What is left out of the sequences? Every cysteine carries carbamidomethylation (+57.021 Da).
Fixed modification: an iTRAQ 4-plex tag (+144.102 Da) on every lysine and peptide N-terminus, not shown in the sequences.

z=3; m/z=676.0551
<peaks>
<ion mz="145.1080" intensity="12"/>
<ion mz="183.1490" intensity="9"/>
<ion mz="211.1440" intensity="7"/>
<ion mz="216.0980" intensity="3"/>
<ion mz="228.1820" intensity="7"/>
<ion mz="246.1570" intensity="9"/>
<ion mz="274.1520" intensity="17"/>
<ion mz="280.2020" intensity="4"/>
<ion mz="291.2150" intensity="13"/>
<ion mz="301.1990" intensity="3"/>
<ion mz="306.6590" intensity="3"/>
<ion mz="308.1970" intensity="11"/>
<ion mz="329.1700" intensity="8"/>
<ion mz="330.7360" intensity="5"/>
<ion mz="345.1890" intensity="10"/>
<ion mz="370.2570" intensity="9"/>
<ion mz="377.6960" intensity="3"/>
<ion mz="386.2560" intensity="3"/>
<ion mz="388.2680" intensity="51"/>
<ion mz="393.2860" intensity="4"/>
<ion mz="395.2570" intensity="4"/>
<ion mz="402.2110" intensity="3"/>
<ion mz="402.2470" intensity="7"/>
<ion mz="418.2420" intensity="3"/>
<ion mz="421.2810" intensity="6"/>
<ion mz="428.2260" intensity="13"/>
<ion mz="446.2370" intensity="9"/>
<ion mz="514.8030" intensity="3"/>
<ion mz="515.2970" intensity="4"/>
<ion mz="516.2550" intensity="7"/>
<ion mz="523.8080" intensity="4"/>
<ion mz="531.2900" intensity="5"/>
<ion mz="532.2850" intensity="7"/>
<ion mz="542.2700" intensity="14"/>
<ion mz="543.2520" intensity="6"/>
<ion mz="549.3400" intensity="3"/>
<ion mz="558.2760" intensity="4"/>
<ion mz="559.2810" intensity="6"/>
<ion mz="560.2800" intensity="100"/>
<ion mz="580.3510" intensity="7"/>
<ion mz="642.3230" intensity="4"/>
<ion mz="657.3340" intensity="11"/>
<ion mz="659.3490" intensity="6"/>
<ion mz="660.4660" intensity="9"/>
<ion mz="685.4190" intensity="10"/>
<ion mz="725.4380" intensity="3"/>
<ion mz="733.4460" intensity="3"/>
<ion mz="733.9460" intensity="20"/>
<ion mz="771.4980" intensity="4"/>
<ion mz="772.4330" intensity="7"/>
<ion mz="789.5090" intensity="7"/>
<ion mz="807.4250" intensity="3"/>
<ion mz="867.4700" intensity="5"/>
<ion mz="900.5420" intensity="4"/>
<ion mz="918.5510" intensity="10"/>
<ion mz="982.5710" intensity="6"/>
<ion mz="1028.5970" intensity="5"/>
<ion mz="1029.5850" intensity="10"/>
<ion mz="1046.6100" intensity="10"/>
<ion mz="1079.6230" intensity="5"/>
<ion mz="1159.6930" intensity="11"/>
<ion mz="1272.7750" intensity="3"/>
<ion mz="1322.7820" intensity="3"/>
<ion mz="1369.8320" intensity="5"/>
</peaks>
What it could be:
1) EATNPPIIQEEKPK: 99%
Molecular formula: C82[13C]9H152N21[15N]3O27; Calculated monoisotopic mass: 2025.1472 Da; Mass error: -1.8 ppm; Matched intensity: 86%; Protein: Protein disulfide-isomerase A3 (Pdia3, P27773); Location: 483-496; Precursor neutral mass: 2025.143 Da
Identified fragments: cleaved tag (145.1080), internal PI-CO (183.1490), internal PI (211.1440), internal TN (216.0980), a1+ (246.1570), b1+ (274.1520), y1+ (291.2150), internal PPI (308.1970), y3++ (330.7360), b2+ (345.1890), y2-H2O+ (370.2570), y4-H2O++ (386.2560), y2+ (388.2680), y4++ (395.2570), internal EK (402.2470), a3+ (418.2420), internal PPII (421.2810), b3-H2O+ (428.2260), b3+ (446.2370), y6-H2O++ (514.8030), y6-NH3++ (515.2970), y6++ (523.8080), internal EEK (531.2900), a4+ (532.2850), b4-H2O+ (542.2700), b4-NH3+ (543.2520), internal PPIIQ (549.3400), b4+ (560.2800), y7++ (580.3510), b5+ (657.3340), internal QEEK (659.3490), y3+ (660.4660), y9++ (685.4190), y10-NH3++ (725.4380), y10++ (733.9460), y4-H2O+ (771.4980), y4+ (789.5090), b7+ (867.4700), y5-H2O+ (900.5420), y5+ (918.5510), y6-H2O+ (1028.5970), y6-NH3+ (1029.5850), y6+ (1046.6100), y7+ (1159.6930), y8+ (1272.7750), y9+ (1369.8320)

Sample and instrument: Source species: Mus musculus. The proteins underwent trypsin digestion. Instrument of acquisition: Q Exactive.